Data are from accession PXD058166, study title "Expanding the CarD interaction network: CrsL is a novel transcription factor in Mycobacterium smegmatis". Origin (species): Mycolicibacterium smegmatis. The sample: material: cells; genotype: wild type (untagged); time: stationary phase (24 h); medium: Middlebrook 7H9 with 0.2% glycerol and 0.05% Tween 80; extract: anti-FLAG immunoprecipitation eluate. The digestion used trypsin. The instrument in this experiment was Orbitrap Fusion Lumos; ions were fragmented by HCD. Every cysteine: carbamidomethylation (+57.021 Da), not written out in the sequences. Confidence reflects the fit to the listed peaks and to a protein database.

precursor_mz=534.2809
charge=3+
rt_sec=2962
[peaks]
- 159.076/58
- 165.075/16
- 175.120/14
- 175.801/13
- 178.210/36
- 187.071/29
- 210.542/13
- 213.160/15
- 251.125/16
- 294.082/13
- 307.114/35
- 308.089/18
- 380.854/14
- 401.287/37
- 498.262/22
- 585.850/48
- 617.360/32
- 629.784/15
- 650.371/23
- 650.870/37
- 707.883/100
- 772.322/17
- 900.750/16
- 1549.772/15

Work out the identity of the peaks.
[(175.120, "y1 +R"), (401.287, "y3 +LI"), (617.360, "y5 +TD"), (585.850, "y10^2+"), (650.371, "y11^2+ +E"), (707.883, "y12^2+ +D"), (187.071, "b2 +DA"), (772.322, "b7"), (159.076, "a2"), (213.160, "int(IV)"), (650.870, "y11^2+ isotope")]

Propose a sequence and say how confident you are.
DADEANRIVTDLIR, 99%

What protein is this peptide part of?
Iron-sulfur cluster binding protein (MSMEI_0578, I7G3K6), residues 99 to 112.

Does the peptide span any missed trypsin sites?
Cleavage did not occur after R7; the total is 1.

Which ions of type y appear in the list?
y1, y3, y5, y10, y11 and y12.